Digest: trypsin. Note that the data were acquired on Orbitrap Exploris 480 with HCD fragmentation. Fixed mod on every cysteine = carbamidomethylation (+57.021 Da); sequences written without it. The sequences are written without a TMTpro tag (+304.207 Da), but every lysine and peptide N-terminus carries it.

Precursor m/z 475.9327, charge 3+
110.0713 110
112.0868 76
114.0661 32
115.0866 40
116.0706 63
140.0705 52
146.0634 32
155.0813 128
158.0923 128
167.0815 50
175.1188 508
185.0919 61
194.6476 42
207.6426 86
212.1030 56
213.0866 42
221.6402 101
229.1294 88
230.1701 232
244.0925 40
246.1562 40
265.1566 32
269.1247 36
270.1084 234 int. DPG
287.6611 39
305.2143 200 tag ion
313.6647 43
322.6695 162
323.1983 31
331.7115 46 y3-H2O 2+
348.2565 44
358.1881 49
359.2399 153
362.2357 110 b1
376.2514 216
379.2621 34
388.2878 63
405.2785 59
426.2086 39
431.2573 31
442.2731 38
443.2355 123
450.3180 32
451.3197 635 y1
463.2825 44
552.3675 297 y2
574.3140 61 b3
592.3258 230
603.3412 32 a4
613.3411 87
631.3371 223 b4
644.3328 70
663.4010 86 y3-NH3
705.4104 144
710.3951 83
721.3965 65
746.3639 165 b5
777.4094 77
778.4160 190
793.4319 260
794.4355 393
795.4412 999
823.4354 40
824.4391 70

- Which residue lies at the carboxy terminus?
  K (lysine).

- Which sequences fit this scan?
  GDPGDQTK 0.99

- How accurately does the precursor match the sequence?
  The error is +0.4 ppm, given a calculated m/z of 475.9325.

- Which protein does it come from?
  Constitutive coactivator of PPAR-gamma-like protein 1 (FAM120A, Q9NZB2), residues 495 to 502.